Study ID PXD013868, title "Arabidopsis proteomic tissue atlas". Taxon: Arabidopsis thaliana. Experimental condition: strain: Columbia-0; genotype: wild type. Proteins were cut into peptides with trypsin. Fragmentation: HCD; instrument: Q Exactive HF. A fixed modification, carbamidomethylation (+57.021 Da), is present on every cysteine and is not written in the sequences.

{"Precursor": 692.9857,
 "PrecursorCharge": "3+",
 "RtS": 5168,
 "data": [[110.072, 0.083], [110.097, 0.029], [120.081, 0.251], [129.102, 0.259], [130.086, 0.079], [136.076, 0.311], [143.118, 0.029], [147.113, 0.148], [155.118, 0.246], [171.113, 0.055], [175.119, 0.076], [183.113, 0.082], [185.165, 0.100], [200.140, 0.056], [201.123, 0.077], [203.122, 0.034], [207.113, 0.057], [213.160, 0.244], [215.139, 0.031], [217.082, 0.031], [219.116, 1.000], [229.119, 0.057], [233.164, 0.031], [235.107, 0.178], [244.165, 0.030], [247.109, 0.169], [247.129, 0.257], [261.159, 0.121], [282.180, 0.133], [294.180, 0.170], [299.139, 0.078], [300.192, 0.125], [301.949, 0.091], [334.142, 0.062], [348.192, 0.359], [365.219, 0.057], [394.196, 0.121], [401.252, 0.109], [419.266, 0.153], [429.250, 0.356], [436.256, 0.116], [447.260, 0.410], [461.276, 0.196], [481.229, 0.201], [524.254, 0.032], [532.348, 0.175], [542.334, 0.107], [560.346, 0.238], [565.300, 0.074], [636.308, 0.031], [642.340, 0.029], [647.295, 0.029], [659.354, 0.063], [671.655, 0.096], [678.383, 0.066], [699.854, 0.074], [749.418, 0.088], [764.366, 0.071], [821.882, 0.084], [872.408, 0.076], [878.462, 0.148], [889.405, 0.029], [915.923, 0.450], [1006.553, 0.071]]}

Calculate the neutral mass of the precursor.
The m/z less the proton mass (1.00728), all multiplied by 3, is 2075.935 Da.

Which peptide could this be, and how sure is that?
M[Oxidation]VSTDEDNYKEAIEAAFK, very strong, 99%

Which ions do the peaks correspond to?
120.081: imm F; 129.102: y1-H2O; 130.086: y1-NH3; 136.076: imm Y; 147.113: y1; 183.113: y3++; 217.082: internal TD; 219.116: a2; 247.109: b2; 294.180: y2; 334.142: b3; 348.192: y3-NH3; 365.219: y3; 436.256: y4; 565.300: y5; 642.340: y11++; 671.655: prec-CH4SO+++; 678.383: y6; 699.854: y12++; 749.418: y7; 764.366: y13++; 821.882: y14++; 872.408: y15++; 878.462: y8; 915.923: y16++; 1006.553: y9

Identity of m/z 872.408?
The annotation at m/z 872.408 is y15++, which stands for the last 15 residues (TDEDNYKEAIEAAFK), charge 2+.

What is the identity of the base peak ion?
m/z 219.116, ion a2, the first 2 residues (MV), charge 1+, minus CO.